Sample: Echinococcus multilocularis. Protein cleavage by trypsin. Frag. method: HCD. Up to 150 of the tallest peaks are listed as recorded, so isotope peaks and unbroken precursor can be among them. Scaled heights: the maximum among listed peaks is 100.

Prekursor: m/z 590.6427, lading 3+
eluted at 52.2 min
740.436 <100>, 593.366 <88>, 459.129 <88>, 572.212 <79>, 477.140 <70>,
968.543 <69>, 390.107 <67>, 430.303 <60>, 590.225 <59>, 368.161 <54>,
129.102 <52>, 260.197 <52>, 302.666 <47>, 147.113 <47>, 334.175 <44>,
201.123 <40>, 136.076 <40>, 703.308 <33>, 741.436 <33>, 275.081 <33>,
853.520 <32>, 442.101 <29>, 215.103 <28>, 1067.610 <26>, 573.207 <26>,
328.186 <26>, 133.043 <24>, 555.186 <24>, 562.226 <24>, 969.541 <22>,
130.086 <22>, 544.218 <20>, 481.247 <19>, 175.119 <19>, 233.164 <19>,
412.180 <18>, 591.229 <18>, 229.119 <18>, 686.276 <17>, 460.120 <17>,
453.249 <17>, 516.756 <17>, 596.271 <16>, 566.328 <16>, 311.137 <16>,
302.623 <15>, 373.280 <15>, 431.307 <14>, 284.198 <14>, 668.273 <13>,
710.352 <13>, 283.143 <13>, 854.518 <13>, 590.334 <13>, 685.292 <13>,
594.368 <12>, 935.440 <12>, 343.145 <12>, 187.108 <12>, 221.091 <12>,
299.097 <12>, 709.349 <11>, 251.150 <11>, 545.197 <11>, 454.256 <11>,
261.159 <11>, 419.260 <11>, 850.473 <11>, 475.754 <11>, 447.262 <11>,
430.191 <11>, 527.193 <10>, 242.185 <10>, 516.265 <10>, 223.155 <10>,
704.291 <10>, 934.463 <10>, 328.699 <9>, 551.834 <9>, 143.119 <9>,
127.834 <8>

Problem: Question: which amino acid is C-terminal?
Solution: Lysine, i.e. K.

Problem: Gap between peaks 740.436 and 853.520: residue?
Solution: Delta = 113.084; match: leucine or isoleucine (L/I) (residue mass 113.084).

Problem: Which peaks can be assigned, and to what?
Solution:
| m/z | ion |
|---|---|
| 147.11 | y1 +K |
| 260.20 | y2 +L |
| 373.28 | y3 +L |
| 430.30 | y4 +G |
| 593.37 | y5 +Y |
| 740.44 | y6 +F |
| 853.52 | y7 +L |
| 968.54 | y8 +D |
| 1067.61 | y9 +V |
| 275.08 | b2 +C(cam)N |
| 390.11 | b3 +D |
| 477.14 | b4 +S |
| 703.31 | b6 +II |
| 129.10 | y1-H2O |
| 130.09 | y1-NH3 |
| 242.19 | y2-H2O |
| 459.13 | b4-H2O |
| 572.21 | b5-H2O |
| 685.29 | b6-H2O |
| 686.28 | b6-NH3 |
| 133.04 | a1 |
| 187.11 | VD-CO internal |
| 201.12 | SI internal |
| 215.10 | VD internal |
| 221.09 | YG internal |
| 229.12 | DL internal |
| 233.16 | LF-CO internal |
| 261.16 | LF internal |
| 283.14 | FY-CO internal |
| 284.20 | GLL internal |
| 311.14 | FY internal |
| 328.19 | IVD internal |
| 334.18 | YGL internal |
| 368.16 | FYG internal |
| 430.19 | NDSI internal |
| 447.26 | YGLL internal |
| 481.25 | LFYG internal |
| 136.08 | immonium Y |
| 431.31 | y4 iso1 |
| 594.37 | y5 iso1 |
| 741.44 | y6 iso1 |
| 854.52 | y7 iso1 |
| 969.54 | y8 iso1 |

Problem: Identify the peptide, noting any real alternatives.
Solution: {"C(cam)NDSIIVDLFYGLLK": 0.99}